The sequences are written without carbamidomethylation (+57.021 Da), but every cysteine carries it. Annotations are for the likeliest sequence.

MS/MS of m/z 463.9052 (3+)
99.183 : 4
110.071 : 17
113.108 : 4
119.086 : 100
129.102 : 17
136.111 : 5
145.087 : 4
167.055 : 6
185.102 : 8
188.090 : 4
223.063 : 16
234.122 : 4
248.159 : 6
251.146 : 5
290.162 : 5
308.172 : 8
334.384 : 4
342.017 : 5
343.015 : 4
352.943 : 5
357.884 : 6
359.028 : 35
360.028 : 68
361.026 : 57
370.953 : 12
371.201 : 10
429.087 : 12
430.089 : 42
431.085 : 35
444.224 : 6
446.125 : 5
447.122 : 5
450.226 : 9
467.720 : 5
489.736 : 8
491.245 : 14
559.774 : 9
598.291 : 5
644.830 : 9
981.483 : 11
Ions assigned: 248.159 y2; 981.483 y8; 491.245 y8 2+; 559.774 y9 2+; 644.830 y11 2+; 129.102 y1-H2O; 110.071 H immonium
Peptide: TGIHPESYKETK (90%)
Chemical formula: C61H96N16O21
Theoretical neutral mass: 1388.6936 Da
Precursor error: +0.1 ppm
Cleavages seen: 4 of 11
Protein match: RNA helicase (BATR1942_21115, A0ABM5M4F1)
Residues: 561-572
Protein's organism: Bacillus atrophaeus
Precursor neutral mass: 1388.694 Da

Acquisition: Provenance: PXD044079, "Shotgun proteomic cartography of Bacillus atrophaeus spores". The sample was obtained from Bacillus atrophaeus ATCC 9372. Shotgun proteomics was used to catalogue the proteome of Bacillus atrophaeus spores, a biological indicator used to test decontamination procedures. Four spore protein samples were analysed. Conditions of this sample: strain: ATCC 9372; material: spores; extract: SDS-PAGE single band, trypsin digest. Enzyme: trypsin. The peptides were measured on Q Exactive HF.